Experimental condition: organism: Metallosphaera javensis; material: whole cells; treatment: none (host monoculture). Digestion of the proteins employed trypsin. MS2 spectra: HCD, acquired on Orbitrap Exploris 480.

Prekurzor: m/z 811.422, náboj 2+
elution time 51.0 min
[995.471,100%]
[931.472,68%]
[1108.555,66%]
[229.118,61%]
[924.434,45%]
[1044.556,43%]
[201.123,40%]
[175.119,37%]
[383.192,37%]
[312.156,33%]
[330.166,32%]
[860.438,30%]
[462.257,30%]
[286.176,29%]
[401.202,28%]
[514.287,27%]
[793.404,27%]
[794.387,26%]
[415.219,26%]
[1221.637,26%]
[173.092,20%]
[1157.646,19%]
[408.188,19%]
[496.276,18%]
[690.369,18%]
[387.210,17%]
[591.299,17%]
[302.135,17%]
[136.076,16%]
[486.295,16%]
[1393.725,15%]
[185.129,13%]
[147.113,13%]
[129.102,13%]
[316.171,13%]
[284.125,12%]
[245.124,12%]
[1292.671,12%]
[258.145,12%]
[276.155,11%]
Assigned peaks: y1 (147.11) | y2 (276.16) | y4 (462.26) | y5 (591.30) | y6 (690.37) | y8 (924.43) | y9 (995.47) | y10 (1108.56) | y11 (1221.64) | y12 (1292.67) | y13 (1393.73) | b2 (229.12) | b3 (330.17) | b4 (401.20) | b5 (514.29) | y1-H2O (129.10) | y2-H2O (258.15) | y8-CH4SO (860.44) | y9-CH4SO (931.47) | y10-CH4SO (1044.56) | y11-CH4SO (1157.65) | b3-H2O (312.16) | b4-H2O (383.19) | b5-H2O (496.28) | a2 (201.12) | a5 (486.30) | int. TA (173.09) | int. AL (185.13) | int. ETA-H2O (284.13) | int. TAL (286.18) | int. ETA (302.14) | int. ETAL (415.22)
Candidate: VETALIASM(ox)VESVEK (99%)
Explained intensity: 85%; Measured neutral mass: 1620.829 Da; Order not fixed by the main ion series: V1-E2, S8-M9, S12-V13